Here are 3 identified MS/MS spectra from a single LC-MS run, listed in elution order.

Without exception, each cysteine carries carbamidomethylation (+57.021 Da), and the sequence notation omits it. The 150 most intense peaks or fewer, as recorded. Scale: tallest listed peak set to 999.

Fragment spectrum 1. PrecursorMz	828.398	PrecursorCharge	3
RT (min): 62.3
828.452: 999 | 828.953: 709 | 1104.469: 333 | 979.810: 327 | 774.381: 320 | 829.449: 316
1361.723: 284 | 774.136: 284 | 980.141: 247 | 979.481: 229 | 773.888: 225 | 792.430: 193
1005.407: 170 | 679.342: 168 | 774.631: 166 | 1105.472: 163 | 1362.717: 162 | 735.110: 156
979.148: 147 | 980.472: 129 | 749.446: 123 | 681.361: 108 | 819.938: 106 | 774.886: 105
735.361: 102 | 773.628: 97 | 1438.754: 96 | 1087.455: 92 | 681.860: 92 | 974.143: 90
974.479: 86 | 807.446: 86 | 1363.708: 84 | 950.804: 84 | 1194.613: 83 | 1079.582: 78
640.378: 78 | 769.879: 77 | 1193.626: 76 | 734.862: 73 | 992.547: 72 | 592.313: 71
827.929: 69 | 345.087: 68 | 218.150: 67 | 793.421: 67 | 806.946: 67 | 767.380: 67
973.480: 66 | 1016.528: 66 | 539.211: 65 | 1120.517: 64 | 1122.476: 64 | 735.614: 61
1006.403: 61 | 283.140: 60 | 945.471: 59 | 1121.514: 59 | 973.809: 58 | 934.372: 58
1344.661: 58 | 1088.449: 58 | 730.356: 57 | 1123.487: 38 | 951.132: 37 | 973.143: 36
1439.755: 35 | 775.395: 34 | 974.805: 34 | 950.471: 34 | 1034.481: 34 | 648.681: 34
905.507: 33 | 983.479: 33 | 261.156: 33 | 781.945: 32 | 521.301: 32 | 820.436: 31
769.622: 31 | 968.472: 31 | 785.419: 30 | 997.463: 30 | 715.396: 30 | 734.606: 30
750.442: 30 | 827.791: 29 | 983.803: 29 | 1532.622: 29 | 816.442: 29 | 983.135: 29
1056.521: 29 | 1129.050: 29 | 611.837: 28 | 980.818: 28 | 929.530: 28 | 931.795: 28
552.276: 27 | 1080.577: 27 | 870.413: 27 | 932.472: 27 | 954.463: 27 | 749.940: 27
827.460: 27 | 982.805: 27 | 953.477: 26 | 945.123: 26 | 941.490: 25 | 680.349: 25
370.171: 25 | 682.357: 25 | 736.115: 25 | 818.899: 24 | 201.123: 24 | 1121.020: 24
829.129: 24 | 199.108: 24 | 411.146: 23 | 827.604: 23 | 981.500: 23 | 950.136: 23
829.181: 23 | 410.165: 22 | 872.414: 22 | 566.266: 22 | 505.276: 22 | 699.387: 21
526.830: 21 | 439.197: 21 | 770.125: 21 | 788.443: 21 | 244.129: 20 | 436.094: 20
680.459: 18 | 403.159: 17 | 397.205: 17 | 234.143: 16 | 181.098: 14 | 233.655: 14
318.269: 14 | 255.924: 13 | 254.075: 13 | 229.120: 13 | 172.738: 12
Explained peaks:
261.156,y2
505.276,y4
592.313,y5
679.342,y6
792.430,y7
905.507,y8
992.547,y9
1079.582,y10
1193.626,y11
1361.723,y13
681.361,y13^2
1129.050,y22^2
1122.476,b11
244.129,y2-NH3
1120.517,y22-NH3^2
410.165,b4-H2O
411.146,b4-NH3
539.211,b5-H2O
934.372,b9-H2O
1005.407,b10-H2O
1104.469,b11-H2O
199.108,a2
283.140,internal-PAN
370.171,internal-PANS
680.349,y6 M+1
681.860,y13^2 M+1
682.357,y13^2 M+2
1006.403,b10-H2O M+1
1080.577,y10 M+1
1105.472,b11-H2O M+1
1121.020,y22-NH3^2 M+1
1121.514,y22-NH3^2 M+2
1123.487,b11 M+1
1362.717,y13 M+1
Proposed peptides:
1) EPSNESNGHAVPANSSLLSSLMNK: 90%
Elemental formula: C102H167N31O39S
Calculated monoisotopic mass: 2482.1758 Da
Neutral mass: 2482.172 Da
Order not shown by the fragments: E1-P2, S3-V11, P12-A13, L21-M22, N23-K24

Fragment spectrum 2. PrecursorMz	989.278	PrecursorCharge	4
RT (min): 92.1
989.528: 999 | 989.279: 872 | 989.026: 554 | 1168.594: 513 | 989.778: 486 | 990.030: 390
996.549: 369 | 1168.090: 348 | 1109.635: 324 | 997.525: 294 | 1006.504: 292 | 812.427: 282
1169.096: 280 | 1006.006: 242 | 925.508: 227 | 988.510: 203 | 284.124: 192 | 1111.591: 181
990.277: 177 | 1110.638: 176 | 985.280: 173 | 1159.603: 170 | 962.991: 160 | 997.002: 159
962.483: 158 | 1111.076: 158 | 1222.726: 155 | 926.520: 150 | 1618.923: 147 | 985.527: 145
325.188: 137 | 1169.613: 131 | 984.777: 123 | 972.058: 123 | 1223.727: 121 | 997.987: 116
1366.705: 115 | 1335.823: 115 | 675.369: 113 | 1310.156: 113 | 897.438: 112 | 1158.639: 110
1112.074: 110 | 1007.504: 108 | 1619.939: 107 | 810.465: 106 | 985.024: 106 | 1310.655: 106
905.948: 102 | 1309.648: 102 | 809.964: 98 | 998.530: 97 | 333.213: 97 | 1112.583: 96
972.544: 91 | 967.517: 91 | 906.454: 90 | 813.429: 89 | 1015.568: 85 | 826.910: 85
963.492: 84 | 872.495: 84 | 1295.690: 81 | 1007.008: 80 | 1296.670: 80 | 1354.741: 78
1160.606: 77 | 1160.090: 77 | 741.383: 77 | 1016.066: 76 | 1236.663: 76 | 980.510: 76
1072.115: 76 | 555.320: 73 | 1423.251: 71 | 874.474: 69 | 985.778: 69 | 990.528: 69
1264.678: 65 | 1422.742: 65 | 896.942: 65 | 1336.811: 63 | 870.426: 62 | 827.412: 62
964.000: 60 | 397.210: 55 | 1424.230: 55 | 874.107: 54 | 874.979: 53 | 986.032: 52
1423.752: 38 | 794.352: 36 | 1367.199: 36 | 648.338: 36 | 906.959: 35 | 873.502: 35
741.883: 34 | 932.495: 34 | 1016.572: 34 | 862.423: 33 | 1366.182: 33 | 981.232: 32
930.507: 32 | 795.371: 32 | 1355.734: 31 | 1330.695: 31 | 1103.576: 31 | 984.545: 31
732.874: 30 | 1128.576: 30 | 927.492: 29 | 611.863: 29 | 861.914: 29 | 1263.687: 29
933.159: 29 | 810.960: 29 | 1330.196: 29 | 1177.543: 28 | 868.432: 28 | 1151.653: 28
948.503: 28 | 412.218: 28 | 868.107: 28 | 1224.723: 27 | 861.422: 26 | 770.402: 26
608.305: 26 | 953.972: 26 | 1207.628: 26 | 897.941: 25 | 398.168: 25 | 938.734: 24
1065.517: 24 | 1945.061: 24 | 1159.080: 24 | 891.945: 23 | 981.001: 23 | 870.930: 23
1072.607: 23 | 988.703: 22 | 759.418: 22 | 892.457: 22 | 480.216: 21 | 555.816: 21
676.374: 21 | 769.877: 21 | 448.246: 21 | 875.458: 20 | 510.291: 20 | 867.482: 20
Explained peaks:
333.213,y3
448.246,y4
675.369,y6
812.427,y7
925.508,y8
996.549,y9
1109.635,y10
555.320,y10^2
1222.726,y11
611.863,y11^2
1335.823,y12
1618.923,y15
809.964,y15^2
972.058,y18^2
1015.568,y19^2
1072.115,y20^2
1236.663,y24^2
932.495,y27^3
759.418,b6
872.495,b7
1158.639,b10
1295.690,b11
648.338,b11^2
741.383,b13^2
826.910,b15^2
870.426,b16^2
905.948,b17^2
962.483,b18^2
1006.006,b19^2
1111.076,b21^2
1168.090,b22^2
1309.648,b25^2
1366.182,b26^2
1422.742,b27^2
1207.628,b34^3
732.874,b13-NH3^2
861.422,b16-H2O^2
896.942,b17-H2O^2
897.438,b17-NH3^2
953.972,b18-NH3^2
997.002,b19-H2O^2
1159.080,b22-H2O^2
1159.603,b22-NH3^2
984.777,p-NH3^4
989.026,p^4
284.124,internal-PGE
325.188,internal-PLN
397.210,internal-PGEL
398.168,internal-NPGE
412.218,internal-SPLN
510.291,internal-PGELL
608.305,internal-PLNPGE
555.816,y10^2 M+1
676.374,y6 M+1
741.883,b13^2 M+1
810.465,y15^2 M+1
810.960,y15^2 M+2
813.429,y7 M+1
827.412,b15^2 M+1
870.930,b16^2 M+1
873.502,b7 M+1
897.941,b17-NH3^2 M+1
906.454,b17^2 M+1
906.959,b17^2 M+2
962.991,b18^2 M+1
963.492,b18^2 M+2
964.000,b18^2 M+3
985.024,p-NH3^4 M+1
985.280,p-NH3^4 M+2
985.527,p-NH3^4 M+3
989.279,p^4 M+1
989.528,p^4 M+2
989.778,p^4 M+3
1006.504,b19^2 M+1
1007.008,b19^2 M+2
1007.504,b19^2 M+3
1016.066,y19^2 M+1
1016.572,y19^2 M+2
1110.638,y10 M+1
1168.594,b22^2 M+1
1169.096,b22^2 M+2
1223.727,y11 M+1
1224.723,y11 M+2
1310.156,b25^2 M+1
1310.655,b25^2 M+2
1423.251,b27^2 M+1
1423.752,b27^2 M+2
1619.939,y15 M+1
Proposed peptides:
1) EVFNRLLGTQHGEGNSALSPLNPGELLIALHNIDSVK isolated at M+1: 90%
Elemental formula: C174H282N50O55
Calculated monoisotopic mass: 3952.0807 Da
Neutral mass: 3953.083 Da (M+1 peak)
Order not shown by the fragments: E1-L6, G8-Q10, G12-E13, G14-N15, P20-L21, P23-E25, N32-I33, S35-K37

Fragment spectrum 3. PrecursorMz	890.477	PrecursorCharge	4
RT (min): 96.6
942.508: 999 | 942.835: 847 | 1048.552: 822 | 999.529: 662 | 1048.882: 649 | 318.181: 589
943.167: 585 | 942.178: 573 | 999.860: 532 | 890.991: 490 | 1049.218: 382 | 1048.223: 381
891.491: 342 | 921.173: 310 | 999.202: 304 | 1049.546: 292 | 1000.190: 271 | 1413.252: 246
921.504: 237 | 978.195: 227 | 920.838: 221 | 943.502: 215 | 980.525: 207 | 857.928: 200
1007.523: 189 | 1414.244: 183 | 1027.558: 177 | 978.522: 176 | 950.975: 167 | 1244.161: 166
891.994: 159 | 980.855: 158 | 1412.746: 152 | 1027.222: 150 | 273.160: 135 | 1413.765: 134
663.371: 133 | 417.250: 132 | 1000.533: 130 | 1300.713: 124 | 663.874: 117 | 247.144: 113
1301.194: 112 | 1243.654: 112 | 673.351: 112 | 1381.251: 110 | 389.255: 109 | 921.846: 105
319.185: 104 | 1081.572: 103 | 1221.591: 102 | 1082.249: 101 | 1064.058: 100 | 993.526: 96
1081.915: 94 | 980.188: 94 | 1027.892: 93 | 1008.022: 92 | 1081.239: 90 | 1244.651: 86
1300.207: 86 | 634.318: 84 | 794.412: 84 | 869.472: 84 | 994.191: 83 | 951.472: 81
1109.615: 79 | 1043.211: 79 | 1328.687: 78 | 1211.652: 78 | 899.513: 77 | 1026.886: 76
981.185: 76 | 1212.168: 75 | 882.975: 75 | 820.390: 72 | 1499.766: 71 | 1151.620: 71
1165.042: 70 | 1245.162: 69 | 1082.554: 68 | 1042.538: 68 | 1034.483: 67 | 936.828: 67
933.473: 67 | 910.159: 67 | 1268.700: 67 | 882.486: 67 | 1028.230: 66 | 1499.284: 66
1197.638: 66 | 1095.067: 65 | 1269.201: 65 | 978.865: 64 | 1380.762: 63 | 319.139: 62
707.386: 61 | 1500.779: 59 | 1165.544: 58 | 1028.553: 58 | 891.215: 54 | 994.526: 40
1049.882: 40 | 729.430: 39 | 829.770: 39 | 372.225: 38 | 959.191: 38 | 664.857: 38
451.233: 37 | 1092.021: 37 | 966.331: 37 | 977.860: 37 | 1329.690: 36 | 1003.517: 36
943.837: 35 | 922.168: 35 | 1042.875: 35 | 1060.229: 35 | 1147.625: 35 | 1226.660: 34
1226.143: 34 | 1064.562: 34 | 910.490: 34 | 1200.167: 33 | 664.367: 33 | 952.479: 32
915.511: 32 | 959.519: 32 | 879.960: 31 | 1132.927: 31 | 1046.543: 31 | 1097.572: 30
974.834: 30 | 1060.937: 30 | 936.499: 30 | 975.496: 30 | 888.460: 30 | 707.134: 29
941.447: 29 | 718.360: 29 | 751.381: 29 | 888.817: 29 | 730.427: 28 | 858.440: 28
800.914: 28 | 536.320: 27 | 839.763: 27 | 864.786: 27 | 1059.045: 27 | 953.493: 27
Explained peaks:
663.371,y11^2
794.412,y13^2
1243.654,y22^2
1300.207,y23^2
1412.746,y25^2
942.178,y25^3
980.188,y26^3
999.202,y27^3
1048.223,y28^3
1081.239,y29^3
318.181,b3
417.250,b4
994.191,b27^3
1211.652,y22-CH4SO^2
1380.762,y25-CH4SO^2
718.360,b7-NH3
389.255,a4
319.139,internal-FGN
451.233,internal-FVFG
319.185,b3 M+1
663.874,y11^2 M+1
942.508,y25^3 M+1
942.835,y25^3 M+2
943.167,y25^3 M+3
980.525,y26^3 M+1
980.855,y26^3 M+2
981.185,y26^3 M+3
994.526,b27^3 M+1
999.529,y27^3 M+1
999.860,y27^3 M+2
1000.190,y27^3 M+3
1048.552,y28^3 M+1
1048.882,y28^3 M+2
1049.218,y28^3 M+3
1081.572,y29^3 M+1
1081.915,y29^3 M+2
1082.249,y29^3 M+3
1244.161,y22^2 M+1
1300.713,y23^2 M+1
1413.252,y25^2 M+1
1413.765,y25^2 M+2
Proposed peptides:
1) GIFVFGNPQLSVIALGSRDFDIYRLSNLM(+15.99)TAK: 90%
Elemental formula: C162H256N42O46S
Calculated monoisotopic mass: 3557.8705 Da
Neutral mass: 3557.879 Da
Order not shown by the fragments: G1-F3, P8-Q9, S11-D19, F20-D21, I22-N27, L28-K32

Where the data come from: Organism(s): Homo sapiens. Recorded for this sample: strain: U2OS; treatment: hydroxyurea; time: 24 h; extract: His10-SUMO-2 conjugate purification (denaturing). Digest: trypsin. Ions fragmented via HCD.